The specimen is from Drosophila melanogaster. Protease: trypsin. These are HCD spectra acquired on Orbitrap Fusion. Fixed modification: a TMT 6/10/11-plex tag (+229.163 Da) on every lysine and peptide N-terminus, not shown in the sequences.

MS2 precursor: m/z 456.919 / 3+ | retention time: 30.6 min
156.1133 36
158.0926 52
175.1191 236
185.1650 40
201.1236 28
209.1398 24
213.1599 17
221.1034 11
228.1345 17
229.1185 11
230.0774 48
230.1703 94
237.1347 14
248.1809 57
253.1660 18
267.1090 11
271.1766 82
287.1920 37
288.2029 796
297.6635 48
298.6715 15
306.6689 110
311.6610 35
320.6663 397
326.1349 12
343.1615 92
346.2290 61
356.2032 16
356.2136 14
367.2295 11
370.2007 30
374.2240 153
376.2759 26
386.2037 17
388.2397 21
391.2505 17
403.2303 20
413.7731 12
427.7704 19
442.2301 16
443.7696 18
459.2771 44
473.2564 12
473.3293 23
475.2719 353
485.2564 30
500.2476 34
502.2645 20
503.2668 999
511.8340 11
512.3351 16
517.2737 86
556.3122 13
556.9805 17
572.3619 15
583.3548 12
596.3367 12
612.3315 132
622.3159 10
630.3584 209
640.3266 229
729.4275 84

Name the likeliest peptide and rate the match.
GSEHVINDIR, 0.99

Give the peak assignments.
y1-NH3+ = 158.0926, y1+ = 175.1191, VI-CO internal = 185.1650, DI-CO internal = 201.1236, HV-CO internal = 209.1398, VI internal = 213.1599, IN internal = 228.1345, DI internal = 229.1185, ND internal = 230.0774, cleaved tag = 230.1703, HV internal = 237.1347, EH internal = 267.1090, y2-NH3+ = 271.1766, b1+ = 287.1920, y2+ = 288.2029, b4-H2O++ = 311.6610, b4++ = 320.6663, IND internal = 343.1615, a2+ = 346.2290, b2-H2O+ = 356.2136, b5++ = 370.2007, b2+ = 374.2240, y3-NH3+ = 386.2037, y3+ = 403.2303, VIND internal = 442.2301, a3+ = 475.2719, b3-H2O+ = 485.2564, y4-NH3+ = 500.2476, b3+ = 503.2668, y4+ = 517.2737, a4+ = 612.3315, b4-H2O+ = 622.3159, y5+ = 630.3584, b4+ = 640.3266, y6+ = 729.4275